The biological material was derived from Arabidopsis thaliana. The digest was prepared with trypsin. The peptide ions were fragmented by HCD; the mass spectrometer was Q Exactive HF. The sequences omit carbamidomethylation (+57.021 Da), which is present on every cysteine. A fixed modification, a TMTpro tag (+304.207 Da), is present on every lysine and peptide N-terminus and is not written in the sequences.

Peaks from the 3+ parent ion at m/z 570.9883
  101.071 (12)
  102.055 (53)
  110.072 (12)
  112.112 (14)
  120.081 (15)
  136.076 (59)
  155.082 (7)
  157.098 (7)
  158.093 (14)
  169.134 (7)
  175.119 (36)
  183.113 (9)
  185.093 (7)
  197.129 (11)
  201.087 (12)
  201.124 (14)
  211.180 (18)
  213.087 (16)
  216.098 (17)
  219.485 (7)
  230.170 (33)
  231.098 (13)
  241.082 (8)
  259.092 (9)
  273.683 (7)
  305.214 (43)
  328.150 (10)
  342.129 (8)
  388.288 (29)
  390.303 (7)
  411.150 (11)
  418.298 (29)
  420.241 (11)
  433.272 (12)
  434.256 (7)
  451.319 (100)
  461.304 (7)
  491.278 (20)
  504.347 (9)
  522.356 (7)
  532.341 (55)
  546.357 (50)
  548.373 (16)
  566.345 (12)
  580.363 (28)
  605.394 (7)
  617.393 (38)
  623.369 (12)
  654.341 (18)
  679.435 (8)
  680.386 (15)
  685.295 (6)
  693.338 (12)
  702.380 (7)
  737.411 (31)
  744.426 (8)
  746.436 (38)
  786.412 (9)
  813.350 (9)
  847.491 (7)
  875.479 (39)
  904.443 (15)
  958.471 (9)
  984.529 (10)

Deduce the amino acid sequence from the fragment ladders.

The uncharged mass of the precursor at m/z 570.9883 (3+) is 1709.943 Da.

The y series goes from the C-terminus, and its starting value is water plus a proton (19.018):
y1 451.319: +432.301 = K(+304.21)
y2 566.345: +115.026 = D
y3 623.369: +57.024 = G
y4 680.386: +57.017 = G
y5 737.411: +57.025 = G
End of the y ladder to MH+: 973.54 = an unread stretch

The b series goes from the N-terminus, and its starting value is a proton (1.007):
b1 418.298: +417.291 = L/I with the terminal +304.21
b2 546.357: +128.059 = Q
b3 617.393: +71.036 = A
b4 746.436: +129.043 = E
b5 875.479: +129.043 = E

From b 875.479, y 737.411 and the neutral mass: 99.07 = V

Peptide: LQAEEVGGGDK | calculated mass: 1709.945 Da. These steps cannot tell L from I.

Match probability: 99%
Explained peaks: y1 (451.319), y2 (566.345), y3 (623.369), y4 (680.386), y5 (737.411), b1 (418.298), b2 (546.357), b3 (617.393), b4 (746.436), b5 (875.479), a1 (390.303), immonium Q (101.071), immonium E (102.055), tag ion (305.214)